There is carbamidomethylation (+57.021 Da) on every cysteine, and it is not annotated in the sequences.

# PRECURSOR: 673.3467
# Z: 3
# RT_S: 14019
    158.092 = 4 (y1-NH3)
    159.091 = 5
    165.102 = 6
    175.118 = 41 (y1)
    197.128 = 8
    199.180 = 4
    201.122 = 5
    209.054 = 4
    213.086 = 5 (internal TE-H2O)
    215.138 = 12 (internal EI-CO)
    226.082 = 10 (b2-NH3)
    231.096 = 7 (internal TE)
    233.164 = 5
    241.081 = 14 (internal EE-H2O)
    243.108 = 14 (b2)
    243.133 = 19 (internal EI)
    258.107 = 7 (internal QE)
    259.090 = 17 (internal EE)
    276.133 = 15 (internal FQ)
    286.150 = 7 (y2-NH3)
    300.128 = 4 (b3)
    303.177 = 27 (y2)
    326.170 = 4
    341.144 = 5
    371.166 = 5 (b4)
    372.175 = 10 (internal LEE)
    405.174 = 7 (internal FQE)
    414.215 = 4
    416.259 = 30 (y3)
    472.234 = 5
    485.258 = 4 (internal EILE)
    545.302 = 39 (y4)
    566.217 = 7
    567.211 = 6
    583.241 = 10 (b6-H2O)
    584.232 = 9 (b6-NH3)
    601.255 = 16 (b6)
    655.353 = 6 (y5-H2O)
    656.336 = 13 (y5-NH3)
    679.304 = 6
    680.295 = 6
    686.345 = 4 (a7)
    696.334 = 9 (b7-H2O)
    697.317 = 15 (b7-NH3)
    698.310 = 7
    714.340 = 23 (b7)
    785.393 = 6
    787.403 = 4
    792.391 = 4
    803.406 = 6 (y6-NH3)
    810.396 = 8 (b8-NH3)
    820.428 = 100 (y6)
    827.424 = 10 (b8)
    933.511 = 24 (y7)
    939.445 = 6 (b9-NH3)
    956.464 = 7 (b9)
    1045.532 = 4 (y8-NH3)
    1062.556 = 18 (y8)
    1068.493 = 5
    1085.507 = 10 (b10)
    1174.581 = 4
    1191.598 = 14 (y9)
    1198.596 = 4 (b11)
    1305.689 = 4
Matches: {"NQGATEILEEIFQEIQR": "secure, 99%"}
Calculated mass: 2017.0116 Da; Mass error: +3.3 ppm; Backbone bonds with an ion: 13 of 16; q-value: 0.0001; Precursor neutral mass: 2017.018 Da; Order not fixed by the main ion series: N1-Q2, T5-E6, F12-Q13

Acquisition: Sample details: organism: cyanobacterial consortium (Candidatus Phormidium alkaliphilum with heterotrophic bacteria); material: cell pellet; treatment: 13C-bicarbonate (2% 13C); setting: stirred photobioreactor, 16:8 h light:dark. Proteins were subjected to digestion with trypsin. MS/MS on Q Exactive, fragmentation by HCD.